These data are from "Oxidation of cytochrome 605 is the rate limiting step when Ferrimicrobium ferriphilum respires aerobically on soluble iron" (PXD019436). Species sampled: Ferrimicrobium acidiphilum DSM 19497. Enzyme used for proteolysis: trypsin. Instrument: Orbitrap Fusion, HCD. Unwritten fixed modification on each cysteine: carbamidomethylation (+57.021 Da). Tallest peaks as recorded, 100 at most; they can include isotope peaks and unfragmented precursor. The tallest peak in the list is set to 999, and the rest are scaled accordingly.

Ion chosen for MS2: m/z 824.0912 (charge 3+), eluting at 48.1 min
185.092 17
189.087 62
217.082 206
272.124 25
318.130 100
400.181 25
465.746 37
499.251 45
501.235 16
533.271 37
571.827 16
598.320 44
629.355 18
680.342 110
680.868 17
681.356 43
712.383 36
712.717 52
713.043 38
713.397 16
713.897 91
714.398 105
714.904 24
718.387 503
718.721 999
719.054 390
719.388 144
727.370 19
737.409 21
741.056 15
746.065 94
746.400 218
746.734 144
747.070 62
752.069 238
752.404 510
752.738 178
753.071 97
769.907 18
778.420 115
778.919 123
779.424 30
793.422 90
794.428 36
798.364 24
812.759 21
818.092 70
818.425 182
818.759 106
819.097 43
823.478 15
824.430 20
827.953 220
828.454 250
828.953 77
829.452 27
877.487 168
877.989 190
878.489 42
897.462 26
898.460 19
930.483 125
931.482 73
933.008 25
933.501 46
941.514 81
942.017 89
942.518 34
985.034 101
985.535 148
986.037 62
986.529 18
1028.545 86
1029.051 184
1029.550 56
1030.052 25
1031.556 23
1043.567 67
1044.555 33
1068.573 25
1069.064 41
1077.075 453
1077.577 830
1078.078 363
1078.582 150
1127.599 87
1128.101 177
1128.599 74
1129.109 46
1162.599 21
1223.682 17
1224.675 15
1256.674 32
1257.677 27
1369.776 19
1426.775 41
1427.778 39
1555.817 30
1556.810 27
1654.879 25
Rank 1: SETPSSQVVEGLNVLHLFGEATR
Confidence: very high, 99%
PTMs: none
Formula: C107H172N30O37
Intensity explained: 90%
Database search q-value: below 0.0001
From protein: Coproheme decarboxylase (FEAC_07300, A0A0D8FWF2)
Position in protein: 21-43
Protein's organism: Ferrimicrobium acidiphilum
Measured neutral mass: 2469.252 Da
Specificity: one end was not made by the enzyme
Assignments: 718.721 is y20(3+) iso1, 1077.577 is y20(2+) iso1, 752.404 is y21(3+) iso1, 718.387 is y20(3+), 1077.075 is y20(2+), 719.054 is y20(3+) iso2, 1078.078 is y20(2+) iso2, 828.454 is y15(2+) iso1, 752.069 is y21(3+), 827.953 is y15(2+), 217.082 is b2, 877.989 is y16(2+) iso1, 1029.051 is y19(2+) iso1, 818.425 is parent-NH3(3+), 752.738 is y21(3+) iso2, 1128.101 is y21(2+) iso1, 877.487 is y16(2+), 1078.582 is y20(2+) iso3, 985.535 is y18(2+) iso1, 719.388 is y20(3+) iso3, 930.483 is y8, 778.919 is y14(2+) iso1, 778.420 is y14(2+), 680.342 is y6, 818.759 is parent-NH3(3+) iso1, 714.398 is y13(2+) iso1, 985.034 is y18(2+), 318.130 is b3, 753.071 is y21(3+) iso3, 713.897 is y13(2+), 793.422 is y7, 942.017 is y17(2+) iso1, 1127.599 is y21(2+), 1028.545 is y19(2+), 941.514 is y17(2+), 828.953 is y15(2+) iso2, 1128.599 is y21(2+) iso2, 931.482 is y8 iso1, 818.092 is parent-H2O(3+), 1043.567 is y9, 189.087 is a2, 986.037 is y18(2+) iso2, 1029.550 is y19(2+) iso2, 1129.109 is y21(2+) iso3, 933.501 is y17-NH3(2+) iso1, 499.251 is internal PSSQV, 598.320 is internal PSSQVV, 819.097 is parent-NH3(3+) iso2, 878.489 is y16(2+) iso2, 1426.775 is y13, 1427.778 is y13 iso1, 465.746 is y8(2+), 533.271 is y5, 794.428 is y7 iso1, 942.518 is y17(2+) iso2, 1256.674 is y11, 779.424 is y14(2+) iso2, 1555.817 is y14, 829.452 is y15(2+) iso3, 1556.810 is y14 iso1, 1257.677 is y11 iso1, 1654.879 is y15, 1030.052 is y19(2+) iso3, 1068.573 is y20-NH3(2+), 400.181 is internal PSSQ, 272.124 is internal PSS, 933.008 is y17-NH3(2+), 798.364 is b8-H2O, 714.904 is y13(2+) iso2, 1369.776 is y12, 769.907 is y14-NH3(2+), 571.827 is y10(2+)